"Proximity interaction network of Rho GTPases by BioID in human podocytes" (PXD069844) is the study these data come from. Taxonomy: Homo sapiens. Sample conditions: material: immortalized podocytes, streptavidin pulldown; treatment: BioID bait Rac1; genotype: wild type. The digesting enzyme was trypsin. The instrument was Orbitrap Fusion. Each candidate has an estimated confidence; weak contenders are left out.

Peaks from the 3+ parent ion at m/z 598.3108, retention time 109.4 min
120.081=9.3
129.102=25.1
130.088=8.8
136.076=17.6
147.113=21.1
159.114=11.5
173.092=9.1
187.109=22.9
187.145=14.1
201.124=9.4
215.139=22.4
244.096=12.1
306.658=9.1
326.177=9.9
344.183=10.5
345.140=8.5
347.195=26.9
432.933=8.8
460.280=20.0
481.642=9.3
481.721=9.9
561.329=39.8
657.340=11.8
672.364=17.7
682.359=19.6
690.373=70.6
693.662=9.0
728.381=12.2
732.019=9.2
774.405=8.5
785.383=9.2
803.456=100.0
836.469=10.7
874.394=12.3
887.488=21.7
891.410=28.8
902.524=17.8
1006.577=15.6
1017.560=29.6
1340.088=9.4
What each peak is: 147.113 = y1+; 347.195 = y3+; 460.280 = y4+; 561.329 = y5+; 690.373 = y6+; 803.456 = y7+; 902.524 = y8+; 1017.560 = y9+; 187.109 = b2+; 891.410 = b9+; 129.102 = y1-H2O+; 130.088 = y1-NH3+; 672.364 = y6-H2O+; 874.394 = b9-NH3+; 159.114 = a2+; 173.092 = TA internal; 187.145 = TL-CO internal; 215.139 = TL internal; 244.096 = QD internal; 344.183 = IET internal; 345.140 = TQD internal
Call: VSSTATTQDVIETLAEK [99%]
Mods: none | Theoretical neutral mass: 1791.9102 Da | Precursor error: +0.2 ppm | Intensity explained: 71% | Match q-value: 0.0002 | Source protein: Afadin (AFDN, P55196) | Protein positions: 62-78 | Taxon: Homo sapiens | Order not shown by the fragments: V1-S2, S3-Q8, A15-E16